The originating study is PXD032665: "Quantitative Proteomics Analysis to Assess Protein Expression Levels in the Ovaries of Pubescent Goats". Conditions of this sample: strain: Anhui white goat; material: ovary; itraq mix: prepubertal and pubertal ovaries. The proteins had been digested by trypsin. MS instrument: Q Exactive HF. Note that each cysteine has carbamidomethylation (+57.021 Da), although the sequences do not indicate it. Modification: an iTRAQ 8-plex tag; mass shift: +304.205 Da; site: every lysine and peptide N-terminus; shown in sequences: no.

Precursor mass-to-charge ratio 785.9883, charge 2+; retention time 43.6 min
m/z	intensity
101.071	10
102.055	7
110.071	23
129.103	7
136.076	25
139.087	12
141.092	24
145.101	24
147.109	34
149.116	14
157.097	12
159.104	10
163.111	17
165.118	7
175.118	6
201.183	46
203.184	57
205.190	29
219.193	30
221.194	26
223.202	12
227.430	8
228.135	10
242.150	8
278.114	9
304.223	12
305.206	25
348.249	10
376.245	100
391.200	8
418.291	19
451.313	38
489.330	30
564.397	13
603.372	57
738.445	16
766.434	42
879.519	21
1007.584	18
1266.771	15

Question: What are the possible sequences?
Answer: AINYIQLK (confidence 99%)

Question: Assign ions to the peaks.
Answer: b1 376.245 | b3 603.372 | b4 766.434 | y1 451.313 | b2 489.330 | immonium Y 136.076 | b5 879.519 | b6 1007.584 | y2 564.397 | immonium Q 101.071 | a1 348.249

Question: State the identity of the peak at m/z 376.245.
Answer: m/z 376.245 is due to b1, that is, the first residue (A), charge 1+.

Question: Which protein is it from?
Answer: Toll-like receptor 9 (A0A8C2SP49), residues 292 to 299 (shared; other genes: 4).

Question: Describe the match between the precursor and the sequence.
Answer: Theoretical m/z = 785.9925, thus error = -5.3 ppm.

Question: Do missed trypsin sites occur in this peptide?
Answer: No, none.